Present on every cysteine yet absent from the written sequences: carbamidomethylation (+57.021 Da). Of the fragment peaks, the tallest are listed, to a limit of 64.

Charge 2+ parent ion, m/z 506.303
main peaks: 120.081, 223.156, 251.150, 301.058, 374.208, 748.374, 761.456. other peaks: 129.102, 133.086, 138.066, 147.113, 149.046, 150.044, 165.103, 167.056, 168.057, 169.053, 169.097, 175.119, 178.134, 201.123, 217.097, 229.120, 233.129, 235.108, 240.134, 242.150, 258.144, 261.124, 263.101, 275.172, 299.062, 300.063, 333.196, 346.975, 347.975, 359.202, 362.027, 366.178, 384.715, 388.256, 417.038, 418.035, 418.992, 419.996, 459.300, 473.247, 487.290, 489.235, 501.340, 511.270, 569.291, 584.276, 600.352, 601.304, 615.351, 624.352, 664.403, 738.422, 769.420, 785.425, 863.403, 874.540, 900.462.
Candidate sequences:
1. HIPYIIQK [firm]
Formula: C49H78N12O11
Calculated monoisotopic mass: 1010.5913 Da
Cleavages seen: 7 of 7
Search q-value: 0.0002
Measured neutral mass: 1010.591 Da
Assigned peaks: 129.102 is y(1)-H2O, 147.113 is y(1), 223.156 is a(2), 233.129 is int PY-CO, 242.150 is int IQ, 251.150 is b(2), 258.144 is y(2)-NH3, 261.124 is int PY, 275.172 is y(2), 374.208 is int IPY, 388.256 is y(3), 487.290 is int IPYI, 501.340 is y(4), 511.270 is b(4), 615.351 is int PYIIQ, 624.352 is b(5), 664.403 is y(5), 761.456 is y(6), 874.540 is y(7)

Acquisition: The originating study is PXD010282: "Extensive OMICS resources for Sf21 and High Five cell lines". Organisms in this study: Spodoptera frugiperda and Trichoplusia ni. The sample: strain: High Five; material: cells; extract: tryptic peptides, high pH reversed-phase prefractionated; method: MaxQuant Andromeda peak list, HCD FTMS. Digest: trypsin. Charge deconvolution was applied to those fragments whose charge was readable.